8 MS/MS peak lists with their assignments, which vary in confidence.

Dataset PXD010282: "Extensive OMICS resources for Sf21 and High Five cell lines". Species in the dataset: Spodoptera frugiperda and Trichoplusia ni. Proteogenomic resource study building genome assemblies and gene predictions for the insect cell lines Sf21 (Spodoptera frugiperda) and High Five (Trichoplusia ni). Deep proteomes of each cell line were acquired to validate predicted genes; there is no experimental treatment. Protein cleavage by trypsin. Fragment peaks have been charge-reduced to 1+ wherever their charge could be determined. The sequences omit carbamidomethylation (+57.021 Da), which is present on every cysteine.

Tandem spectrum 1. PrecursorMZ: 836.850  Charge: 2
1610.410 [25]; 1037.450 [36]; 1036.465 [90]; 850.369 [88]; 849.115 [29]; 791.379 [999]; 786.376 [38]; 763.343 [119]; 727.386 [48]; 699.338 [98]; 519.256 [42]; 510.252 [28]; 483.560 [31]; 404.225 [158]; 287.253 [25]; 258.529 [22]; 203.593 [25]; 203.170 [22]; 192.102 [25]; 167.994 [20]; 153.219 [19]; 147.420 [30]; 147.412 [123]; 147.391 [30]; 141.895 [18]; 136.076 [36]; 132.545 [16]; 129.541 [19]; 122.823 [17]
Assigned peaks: 136.076 Imm-Y; 404.225 y_4; 519.256 y_5; 763.343 y_7; 786.376 y_8-CH4SO; 850.369 y_8; 1036.465 y_9
Best match: YTEDQWSPM[Oxidation]N[Deamidated]TAGR
Est. probability: 0.75
Not ruled out: YTEDQWSP[Oxidation]MN[Deamidated]TAGR, 0.05; something unlisted, 0.20
Too few site-determining ions to place the modification firmly.
Observed mass: 1671.685 Da

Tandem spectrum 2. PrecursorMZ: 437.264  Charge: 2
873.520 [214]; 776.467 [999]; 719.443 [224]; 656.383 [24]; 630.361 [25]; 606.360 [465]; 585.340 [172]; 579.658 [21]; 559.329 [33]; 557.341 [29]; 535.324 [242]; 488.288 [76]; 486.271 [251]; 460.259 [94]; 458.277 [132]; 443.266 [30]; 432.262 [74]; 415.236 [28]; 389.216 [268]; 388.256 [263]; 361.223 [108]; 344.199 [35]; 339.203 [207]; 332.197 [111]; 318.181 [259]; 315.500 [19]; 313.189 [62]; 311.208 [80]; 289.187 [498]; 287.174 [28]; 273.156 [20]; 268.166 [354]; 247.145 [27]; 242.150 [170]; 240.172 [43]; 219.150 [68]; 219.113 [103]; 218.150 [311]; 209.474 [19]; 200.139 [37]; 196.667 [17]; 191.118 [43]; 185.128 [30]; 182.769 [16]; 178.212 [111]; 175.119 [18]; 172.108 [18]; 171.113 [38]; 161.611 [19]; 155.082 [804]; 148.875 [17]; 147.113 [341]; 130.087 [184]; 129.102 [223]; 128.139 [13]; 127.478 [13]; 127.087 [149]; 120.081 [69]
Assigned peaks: 120.081 Imm-F; 127.087 a_2; 129.102 y_1-H2O; 130.087 y_1-NH3; 147.113 y_1; 155.082 b_2; 171.113 GL internal; 185.128 LA internal; 191.118 AF-CO internal; 200.139 y_2-H2O; 218.150 y_2; 219.113 AF internal; 219.150 FV-CO internal; 240.172 a_3; 242.150 GLA internal; 247.145 FV internal; 268.166 b_3; 289.187 y_3; 311.208 a_4; 318.181 AFV internal; 332.197 LAF internal; 339.203 b_4; 388.256 y_4; 389.216 GLAF internal; 458.277 a_5; 486.271 b_5; 535.324 y_5; 557.341 a_6; 585.340 b_6; 606.360 y_6; 656.383 b_7; 719.443 y_7; 776.467 y_8; 873.520 precursor
Best match: PGLAFVAAK
Est. probability: 0.99
Observed mass: 872.513 Da

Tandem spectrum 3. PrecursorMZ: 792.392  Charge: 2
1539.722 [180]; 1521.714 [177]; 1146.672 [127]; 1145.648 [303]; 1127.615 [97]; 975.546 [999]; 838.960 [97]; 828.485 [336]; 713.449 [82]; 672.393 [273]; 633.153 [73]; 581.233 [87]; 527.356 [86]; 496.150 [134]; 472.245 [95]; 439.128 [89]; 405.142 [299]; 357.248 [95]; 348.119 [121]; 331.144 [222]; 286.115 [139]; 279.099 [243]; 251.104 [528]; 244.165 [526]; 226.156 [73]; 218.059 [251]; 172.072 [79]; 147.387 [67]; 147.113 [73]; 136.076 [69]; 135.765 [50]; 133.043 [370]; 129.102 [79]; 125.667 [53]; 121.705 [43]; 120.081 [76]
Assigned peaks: 120.081 Imm-F; 129.102 y_1-H2O; 133.043 Imm-C(cam); 136.076 Imm-Y; 147.113 y_1; 218.059 CG internal; 226.156 y_2-H2O; 244.165 y_2; 251.104 a_2; 279.099 b_2; 331.144 CGI internal; 357.248 y_3; 439.128 b_3; 496.150 b_4; 527.356 y_5; 713.449 y_7; 828.485 y_8; 975.546 y_9; 1145.648 y_11
Best match: DYCGIFN[Deamidated]SVGLLPK
Est. probability: 0.99
Observed mass: 1582.769 Da

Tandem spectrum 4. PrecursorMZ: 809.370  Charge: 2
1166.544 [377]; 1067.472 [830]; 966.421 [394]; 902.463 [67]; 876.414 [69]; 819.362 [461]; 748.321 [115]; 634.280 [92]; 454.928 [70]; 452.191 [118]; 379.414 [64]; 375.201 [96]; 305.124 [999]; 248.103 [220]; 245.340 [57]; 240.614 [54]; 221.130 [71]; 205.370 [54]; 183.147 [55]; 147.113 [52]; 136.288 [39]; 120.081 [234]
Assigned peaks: 120.081 Imm-F; 248.103 b_2; 305.124 b_3; 375.201 y_3; 452.191 b_4; 634.280 y_6; 748.321 y_7; 819.362 y_8; 966.421 y_9; 1067.472 y_10; 1166.544 y_11
Best match: [Carbamyl]-GFGFVTFANSGDAER
Est. probability: 0.85
Not ruled out: something unlisted, 0.15
Observed mass: 1616.725 Da

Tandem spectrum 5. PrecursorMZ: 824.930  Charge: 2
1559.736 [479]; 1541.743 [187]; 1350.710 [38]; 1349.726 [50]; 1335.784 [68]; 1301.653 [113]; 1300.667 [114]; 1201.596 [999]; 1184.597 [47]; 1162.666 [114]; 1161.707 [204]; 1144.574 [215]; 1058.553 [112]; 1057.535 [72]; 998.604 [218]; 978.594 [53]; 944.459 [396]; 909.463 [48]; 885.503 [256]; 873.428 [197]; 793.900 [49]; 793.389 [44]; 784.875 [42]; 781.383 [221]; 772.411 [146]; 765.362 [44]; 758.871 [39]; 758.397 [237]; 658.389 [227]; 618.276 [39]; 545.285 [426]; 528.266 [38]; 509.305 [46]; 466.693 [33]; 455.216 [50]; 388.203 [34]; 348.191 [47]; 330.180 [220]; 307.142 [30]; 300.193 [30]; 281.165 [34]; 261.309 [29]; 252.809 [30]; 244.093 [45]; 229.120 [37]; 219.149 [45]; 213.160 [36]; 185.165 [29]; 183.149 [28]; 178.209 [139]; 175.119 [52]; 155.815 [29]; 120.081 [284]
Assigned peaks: 120.081 Imm-F; 175.119 y_1; 330.180 b_3-H2O; 348.191 b_3; 545.285 y_4; 758.397 y_6; 873.428 y_7; 944.459 y_8; 1057.535 y_9; 1144.574 y_10; 1201.596 y_11; 1300.667 y_12
Best match: ISFVGSLADNVPSWR with an M+1 precursor
Est. probability: 0.99
Observed mass: 1647.845 Da (M+1 peak)

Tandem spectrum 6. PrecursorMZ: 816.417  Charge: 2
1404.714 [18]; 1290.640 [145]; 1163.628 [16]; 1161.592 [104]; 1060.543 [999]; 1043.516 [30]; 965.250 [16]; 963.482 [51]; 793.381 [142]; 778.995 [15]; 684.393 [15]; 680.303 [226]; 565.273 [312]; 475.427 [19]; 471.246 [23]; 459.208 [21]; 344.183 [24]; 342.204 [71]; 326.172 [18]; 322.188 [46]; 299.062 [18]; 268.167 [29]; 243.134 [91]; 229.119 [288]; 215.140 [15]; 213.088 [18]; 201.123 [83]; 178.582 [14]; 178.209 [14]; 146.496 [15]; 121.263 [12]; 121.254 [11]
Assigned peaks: 201.123 a_2; 215.140 EI-CO internal; 229.119 b_2; 243.134 EI internal; 268.167 PGI internal; 322.188 y_2; 326.172 IET-H2O internal; 342.204 b_3; 344.183 IET internal; 471.246 b_4; 565.273 y_5; 680.303 y_6; 793.381 y_7; 963.482 y_9; 1043.516 y_10-NH3; 1060.543 y_10; 1161.592 y_11; 1290.640 y_12
Best match: VEIETPGILN[Deamidated]GGEFR
Est. probability: 0.99
Observed mass: 1630.819 Da

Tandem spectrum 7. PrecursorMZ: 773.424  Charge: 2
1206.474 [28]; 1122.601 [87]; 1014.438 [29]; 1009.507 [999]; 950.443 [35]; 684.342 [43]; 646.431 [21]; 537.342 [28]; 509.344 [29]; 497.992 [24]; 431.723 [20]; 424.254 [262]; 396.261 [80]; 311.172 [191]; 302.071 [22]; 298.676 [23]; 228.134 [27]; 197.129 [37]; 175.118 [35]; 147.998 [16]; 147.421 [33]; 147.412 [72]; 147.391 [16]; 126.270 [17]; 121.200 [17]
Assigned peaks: 175.118 y_1; 197.129 b_2; 228.134 NL internal; 311.172 b_3; 396.261 a_4; 424.254 b_4; 509.344 a_5; 537.342 b_5; 684.342 y_6; 1009.507 y_9; 1122.601 y_10
Best match: PVNLLPEVPSHTSR
Est. probability: 0.90
Observed mass: 1544.833 Da

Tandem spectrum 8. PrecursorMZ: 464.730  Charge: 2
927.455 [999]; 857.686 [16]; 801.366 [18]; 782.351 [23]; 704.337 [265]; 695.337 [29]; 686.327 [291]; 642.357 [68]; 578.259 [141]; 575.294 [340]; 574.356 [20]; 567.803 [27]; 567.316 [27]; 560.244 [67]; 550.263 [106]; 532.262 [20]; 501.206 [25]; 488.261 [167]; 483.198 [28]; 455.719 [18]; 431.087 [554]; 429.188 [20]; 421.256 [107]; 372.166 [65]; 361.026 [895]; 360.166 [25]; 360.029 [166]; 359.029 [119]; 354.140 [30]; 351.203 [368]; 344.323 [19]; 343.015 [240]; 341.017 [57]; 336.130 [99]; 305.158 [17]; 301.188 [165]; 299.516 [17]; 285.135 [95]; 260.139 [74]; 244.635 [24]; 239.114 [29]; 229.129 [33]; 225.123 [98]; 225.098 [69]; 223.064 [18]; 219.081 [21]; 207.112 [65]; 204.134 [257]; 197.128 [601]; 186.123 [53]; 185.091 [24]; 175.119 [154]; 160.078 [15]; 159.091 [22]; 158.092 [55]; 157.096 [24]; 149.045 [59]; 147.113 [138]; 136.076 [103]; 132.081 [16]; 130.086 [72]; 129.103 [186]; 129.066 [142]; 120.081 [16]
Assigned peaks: 120.081 Imm-F; 129.103 y_1-H2O; 130.086 y_1-NH3; 147.113 y_1; 186.123 y_2-H2O; 197.128 a_2; 204.134 y_2; 207.112 b_2-H2O; 225.123 b_2; 244.635 y_4^2; 336.130 ESH-H2O internal; 351.203 y_3; 354.140 ESH internal; 372.166 SHF internal; 429.188 SHFG internal; 455.719 precursor-H2O^2; 488.261 y_4; 550.263 a_5; 560.244 b_5-H2O; 575.294 y_5; 578.259 b_5; 686.327 y_6-H2O; 704.337 y_6; 782.351 b_7
Best match: [Glu->pyro-Glu]-EIESHFGK
Est. probability: 0.65
Not ruled out: something unlisted, 0.35
Observed mass: 927.445 Da